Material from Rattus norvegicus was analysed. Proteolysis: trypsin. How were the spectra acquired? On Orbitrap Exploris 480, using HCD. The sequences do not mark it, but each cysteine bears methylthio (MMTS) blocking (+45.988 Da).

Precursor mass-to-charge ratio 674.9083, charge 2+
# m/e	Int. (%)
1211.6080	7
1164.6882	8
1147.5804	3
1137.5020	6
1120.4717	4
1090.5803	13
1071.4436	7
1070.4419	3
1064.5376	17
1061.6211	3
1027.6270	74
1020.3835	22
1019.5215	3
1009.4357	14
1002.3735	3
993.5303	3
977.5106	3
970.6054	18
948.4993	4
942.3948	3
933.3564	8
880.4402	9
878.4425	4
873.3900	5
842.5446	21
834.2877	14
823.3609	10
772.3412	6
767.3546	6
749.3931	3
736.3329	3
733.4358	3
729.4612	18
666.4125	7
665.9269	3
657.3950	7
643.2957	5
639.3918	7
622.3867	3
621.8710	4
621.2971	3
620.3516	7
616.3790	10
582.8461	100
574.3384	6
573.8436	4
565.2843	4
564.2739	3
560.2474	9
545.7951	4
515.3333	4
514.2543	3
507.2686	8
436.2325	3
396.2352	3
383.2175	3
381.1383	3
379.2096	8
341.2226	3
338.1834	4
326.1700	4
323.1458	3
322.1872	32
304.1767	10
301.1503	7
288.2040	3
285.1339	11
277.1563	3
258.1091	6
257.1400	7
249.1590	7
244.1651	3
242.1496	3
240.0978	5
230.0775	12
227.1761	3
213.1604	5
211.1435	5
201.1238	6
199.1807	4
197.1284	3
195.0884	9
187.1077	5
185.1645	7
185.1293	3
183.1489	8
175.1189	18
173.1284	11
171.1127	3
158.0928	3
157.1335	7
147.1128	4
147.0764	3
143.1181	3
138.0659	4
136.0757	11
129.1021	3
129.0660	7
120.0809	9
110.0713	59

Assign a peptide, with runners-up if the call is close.
1. ALHGQLLTNILR	99%

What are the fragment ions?
imm H 110.0713; a2 157.1335; y1-NH3 158.0928; y1 175.1189; b2 185.1293; int. HG 195.0884; int. LL-CO 199.1807; int. LL 227.1761; int. QL 242.1496; y2 288.2040; b3-H2O 304.1767; b3 322.1872; int. HGQ 323.1458; b4 379.2096; int. LHGQ 436.2325; b5 507.2686; y4 515.3333; y10-H2O 2+ 573.8436; y10-NH3 2+ 574.3384; y10 2+ 582.8461; y5 616.3790; b6 620.3516; y11 2+ 639.3918; y6 729.4612; b7 733.4358; y7 842.5446; y8 970.6054; y9 1027.6270; b10 1061.6211; y10 1164.6882
Another precursor seems to contribute: EQPILSEFQEK [z=2] - y1 147.1128; b2 258.1091; y6 767.3546; y7 880.4402; y8 993.5303; y9 1090.5803